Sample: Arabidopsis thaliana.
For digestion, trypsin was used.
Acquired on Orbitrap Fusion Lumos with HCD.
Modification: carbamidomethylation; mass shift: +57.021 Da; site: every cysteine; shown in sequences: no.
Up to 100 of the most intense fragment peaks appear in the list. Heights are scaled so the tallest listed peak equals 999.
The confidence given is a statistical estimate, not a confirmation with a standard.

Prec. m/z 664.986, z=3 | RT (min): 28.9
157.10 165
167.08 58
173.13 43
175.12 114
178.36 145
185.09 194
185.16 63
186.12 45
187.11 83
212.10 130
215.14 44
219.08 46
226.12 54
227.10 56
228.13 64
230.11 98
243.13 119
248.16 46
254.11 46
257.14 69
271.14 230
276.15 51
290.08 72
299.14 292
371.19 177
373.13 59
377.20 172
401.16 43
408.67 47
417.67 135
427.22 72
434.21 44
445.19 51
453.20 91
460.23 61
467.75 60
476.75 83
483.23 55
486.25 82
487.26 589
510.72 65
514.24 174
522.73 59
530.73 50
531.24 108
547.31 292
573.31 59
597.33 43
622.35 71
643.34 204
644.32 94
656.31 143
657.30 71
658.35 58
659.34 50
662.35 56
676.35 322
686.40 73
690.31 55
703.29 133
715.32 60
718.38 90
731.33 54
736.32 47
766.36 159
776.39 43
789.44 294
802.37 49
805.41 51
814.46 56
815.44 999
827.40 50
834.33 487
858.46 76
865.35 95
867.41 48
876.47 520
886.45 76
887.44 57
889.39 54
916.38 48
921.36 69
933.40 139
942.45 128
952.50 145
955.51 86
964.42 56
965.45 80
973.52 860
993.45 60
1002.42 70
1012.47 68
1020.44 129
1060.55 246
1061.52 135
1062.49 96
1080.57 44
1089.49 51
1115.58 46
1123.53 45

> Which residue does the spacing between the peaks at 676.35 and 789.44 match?
Observed difference: 113.09. Matching residue: leucine or isoleucine (L/I). Residue mass: 113.08.

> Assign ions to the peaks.
219.08 [b2], 276.15 [y2], 371.19 [internal VSPS], 377.20 [y3], 408.67 [b7-H2O++], 417.67 [b7++], 427.22 [internal PSLE], 487.26 [y9++], 510.72 [b9++], 547.31 [y5], 597.33 [internal PSLEGL], 658.35 [y6-H2O], 676.35 [y6], 715.32 [b13-NH3++], 789.44 [y7], 834.33 [b7], 858.46 [y8-H2O], 876.47 [y8], 916.38 [b8-NH3], 933.40 [b8], 955.51 [y9-H2O], 973.52 [y9], 1002.42 [b9-H2O], 1020.44 [b9], 1060.55 [y10]

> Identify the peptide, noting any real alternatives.
MSKNEEDVSPSLEGLTEK [very strong, 99%]